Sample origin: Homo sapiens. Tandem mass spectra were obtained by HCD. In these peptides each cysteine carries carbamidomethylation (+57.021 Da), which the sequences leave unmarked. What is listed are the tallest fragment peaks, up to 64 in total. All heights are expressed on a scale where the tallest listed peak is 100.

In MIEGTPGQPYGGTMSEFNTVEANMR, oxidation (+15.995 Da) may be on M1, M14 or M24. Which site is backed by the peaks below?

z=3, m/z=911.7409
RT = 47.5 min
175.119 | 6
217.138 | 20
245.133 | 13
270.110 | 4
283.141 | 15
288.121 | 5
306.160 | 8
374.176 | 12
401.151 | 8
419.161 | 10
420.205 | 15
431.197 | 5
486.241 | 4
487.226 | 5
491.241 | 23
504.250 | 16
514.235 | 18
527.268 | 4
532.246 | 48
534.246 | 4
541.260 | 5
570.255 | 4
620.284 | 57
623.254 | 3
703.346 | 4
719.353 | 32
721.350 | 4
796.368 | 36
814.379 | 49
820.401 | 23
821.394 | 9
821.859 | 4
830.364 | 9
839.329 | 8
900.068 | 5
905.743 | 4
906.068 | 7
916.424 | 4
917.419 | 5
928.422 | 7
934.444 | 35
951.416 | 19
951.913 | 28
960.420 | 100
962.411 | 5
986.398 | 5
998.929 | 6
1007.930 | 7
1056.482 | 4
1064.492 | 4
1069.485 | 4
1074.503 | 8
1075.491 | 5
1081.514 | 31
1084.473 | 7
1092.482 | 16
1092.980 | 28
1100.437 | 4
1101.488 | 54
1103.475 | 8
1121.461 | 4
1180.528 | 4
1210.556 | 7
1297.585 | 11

It sits on M14: MIEGTPGQPYGGTM(+15.99)SEFNTVEANMR. y5 at 620.284, y6 at 719.353 and y8 at 934.444 can be matched with the modification on M14, but not with it on M24. The observation of b8 at 814.379, y17++ at 960.420 and y20++ at 1101.488 is consistent with M14 and inconsistent with M1.

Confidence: very high, 99%
Annotated peaks: 175.119 = y1, 217.138 = a2, 245.133 = b2, 270.110 = int(EGT-H2O), 283.141 = int(PGQ), 288.121 = int(EGT), 306.160 = y2, 374.176 = b3, 420.205 = y3, 431.197 = b4, 491.241 = y4, 504.250 = a5, 514.235 = b5-H2O, 532.246 = b5, 541.260 = y9++, 620.284 = y5, 623.254 = int(PYGGTM(+15.99)), 719.353 = y6, 796.368 = b8-H2O, 814.379 = b8, 820.401 = y7, 830.364 = y15++, 905.743 = precursor-H2O+++, 906.068 = precursor-NH3+++, 917.419 = y8-NH3, 928.422 = y17-CH4SO++, 934.444 = y8, 951.416 = y17-H2O++, 951.913 = y17-NH3++, 960.420 = y17++, 1056.482 = b10-H2O, 1064.492 = y9-NH3, 1069.485 = y20-CH4SO++, 1074.503 = b10, 1081.514 = y9, 1092.482 = y20-H2O++, 1092.980 = y20-NH3++, 1101.488 = y20++, 1180.528 = y22++, 1210.556 = y10, 1297.585 = y11